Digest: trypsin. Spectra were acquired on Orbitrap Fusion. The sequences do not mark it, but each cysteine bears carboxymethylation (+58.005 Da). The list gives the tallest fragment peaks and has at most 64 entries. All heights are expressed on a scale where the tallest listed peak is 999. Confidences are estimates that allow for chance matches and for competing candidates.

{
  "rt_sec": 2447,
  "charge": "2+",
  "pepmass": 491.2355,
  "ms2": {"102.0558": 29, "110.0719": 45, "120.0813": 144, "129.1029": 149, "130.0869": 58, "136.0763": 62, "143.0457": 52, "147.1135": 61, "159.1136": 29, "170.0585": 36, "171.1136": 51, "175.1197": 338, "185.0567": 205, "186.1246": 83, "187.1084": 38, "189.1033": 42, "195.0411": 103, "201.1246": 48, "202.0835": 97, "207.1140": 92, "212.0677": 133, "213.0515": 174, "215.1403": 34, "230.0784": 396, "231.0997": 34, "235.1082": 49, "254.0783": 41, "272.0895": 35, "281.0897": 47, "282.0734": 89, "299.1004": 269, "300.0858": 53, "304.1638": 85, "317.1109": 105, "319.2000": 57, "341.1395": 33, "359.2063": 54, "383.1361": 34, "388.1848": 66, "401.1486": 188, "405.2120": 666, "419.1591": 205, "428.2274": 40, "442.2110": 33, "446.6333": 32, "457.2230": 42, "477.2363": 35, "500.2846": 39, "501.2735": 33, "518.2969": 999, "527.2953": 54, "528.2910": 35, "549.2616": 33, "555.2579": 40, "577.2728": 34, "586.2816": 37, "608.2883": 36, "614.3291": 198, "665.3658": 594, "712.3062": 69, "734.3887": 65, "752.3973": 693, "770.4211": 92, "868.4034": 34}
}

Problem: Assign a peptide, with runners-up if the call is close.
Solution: DNSFITER [99%]

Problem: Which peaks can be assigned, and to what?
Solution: 518.2969 y4, 752.3973 y6, 405.2120 y3, 665.3658 y5, 230.0784 b2, 175.1197 y1, 299.1004 b3-18, 213.0515 b2-17, 120.0813 immonium F, 212.0677 b2-18, 317.1109 b3, 202.0835 a2, 207.1140 internal SF-28, 304.1638 y2, 388.1848 y3-17, 734.3887 y6-18, 300.0858 b3-17, 235.1082 internal SF, 500.2846 y4-18, 231.0997 internal TE, 215.1403 internal IT, 501.2735 y4-17, 102.0558 immonium E

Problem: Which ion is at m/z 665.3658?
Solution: Identity of m/z 665.3658: y5 - the last 5 residues (FITER), charge 1+.

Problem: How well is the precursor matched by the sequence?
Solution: The error is +0.1 ppm relative to the theoretical m/z of 491.2354.

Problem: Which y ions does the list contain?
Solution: y1, y2, y3, y4, y5 and y6.